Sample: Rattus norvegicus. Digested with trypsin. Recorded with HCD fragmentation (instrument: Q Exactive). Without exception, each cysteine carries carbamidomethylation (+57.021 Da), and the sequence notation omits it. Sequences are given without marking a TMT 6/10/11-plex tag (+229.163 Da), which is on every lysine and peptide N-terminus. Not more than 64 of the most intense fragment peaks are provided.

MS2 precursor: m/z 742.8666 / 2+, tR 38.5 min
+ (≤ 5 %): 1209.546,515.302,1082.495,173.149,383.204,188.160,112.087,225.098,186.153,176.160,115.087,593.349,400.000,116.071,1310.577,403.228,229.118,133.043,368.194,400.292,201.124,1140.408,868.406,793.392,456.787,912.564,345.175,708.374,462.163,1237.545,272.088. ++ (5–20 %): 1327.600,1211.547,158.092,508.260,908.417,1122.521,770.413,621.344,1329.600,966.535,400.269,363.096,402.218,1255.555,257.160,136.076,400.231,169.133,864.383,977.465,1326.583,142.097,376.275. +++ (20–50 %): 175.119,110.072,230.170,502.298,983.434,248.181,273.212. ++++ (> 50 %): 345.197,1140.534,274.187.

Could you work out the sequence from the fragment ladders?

The precursor at m/z 742.8666, charge 2+, has a neutral mass of 1483.719 Da.

y ions, from the C-terminus, starting at water plus a proton (19.018):
y1 175.119: +156.101 = R
y2 274.187: +99.068 = V
y3 403.228: +129.041 = E
y4 502.298: +99.070 = V
y 864.383: +362.085 = a gap, not read here
y 977.465: +113.082 = L/I
y 1140.534: +163.069 = Y
Taking the last y ion from MH+ leaves 344.19 = possibly D, after taking off the terminal +229.16

b ladder, starting at 1.007 for a proton, read from the N-terminus:
b1 345.197: +344.190 = possibly D, after taking off the terminal +229.16
b2 508.260: +163.063 = Y
b3 621.344: +113.084 = L/I
b4 708.374: +87.030 = S
b5 868.406: +160.032 = C(+57.02)
b6 983.434: +115.028 = D
b7 1082.495: +99.061 = V
b8 1211.547: +129.052 = E
Gap from the last b ion to MH+ - H2O: 255.17 = possibly R + V (order not shown)

Reading, N- to C-terminus: [344.190]YLSCDVEVR (unresolved stretches are given as masses). Any L could be I.

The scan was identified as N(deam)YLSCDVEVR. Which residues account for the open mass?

(tmt)-N(deam) weighs 344.190, for the gap of 344.190.
Whole peptide: calculated 1483.718 Da, measured 1483.719.

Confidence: confident, 99%
What each peak is: b1 = 345.197, y9 = 1140.534, y2 = 274.187, y1 = 175.119, tag ion = 230.170, y4 = 502.298, b6 = 983.434, b8 = 1211.547, y1-NH3 = 158.092, b2 = 508.260, y9-H2O = 1122.521, b3 = 621.344, int SCD = 363.096, y2-NH3 = 257.160, imm. Y = 136.076, y7 = 864.383, y8 = 977.465, b7 = 1082.495, imm. R-NH3 = 112.087, a3 = 593.349, y3 = 403.228, int VE = 229.118, imm. C(cam) = 133.043, int LS = 201.124, b5 = 868.406, b4 = 708.374, int SCDV = 462.163